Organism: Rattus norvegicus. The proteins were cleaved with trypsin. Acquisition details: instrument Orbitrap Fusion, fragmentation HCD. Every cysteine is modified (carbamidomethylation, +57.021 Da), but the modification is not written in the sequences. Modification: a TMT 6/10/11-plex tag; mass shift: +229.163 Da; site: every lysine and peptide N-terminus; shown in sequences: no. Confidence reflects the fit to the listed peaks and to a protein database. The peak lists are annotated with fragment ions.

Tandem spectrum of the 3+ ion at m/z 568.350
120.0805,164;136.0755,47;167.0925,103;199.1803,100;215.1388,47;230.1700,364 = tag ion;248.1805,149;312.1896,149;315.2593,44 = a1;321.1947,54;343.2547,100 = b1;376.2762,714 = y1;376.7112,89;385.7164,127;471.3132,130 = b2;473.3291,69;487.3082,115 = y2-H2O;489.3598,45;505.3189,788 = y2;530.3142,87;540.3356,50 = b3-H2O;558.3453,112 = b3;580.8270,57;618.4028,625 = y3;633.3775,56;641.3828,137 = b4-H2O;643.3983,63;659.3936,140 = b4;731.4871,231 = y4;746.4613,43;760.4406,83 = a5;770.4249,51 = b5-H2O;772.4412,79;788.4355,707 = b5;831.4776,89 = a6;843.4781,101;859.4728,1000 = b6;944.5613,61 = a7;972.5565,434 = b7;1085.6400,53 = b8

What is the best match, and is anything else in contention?
LQSTEALLLEK - confident, 99%

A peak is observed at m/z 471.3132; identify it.
The peak at m/z 471.3132 is the ion b2, which here means the first 2 residues (LQ), charge 1+.

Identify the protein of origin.
Myosin phosphatase Rho interacting protein (Mprip, A0A0G2JUR5), residues 963 to 973.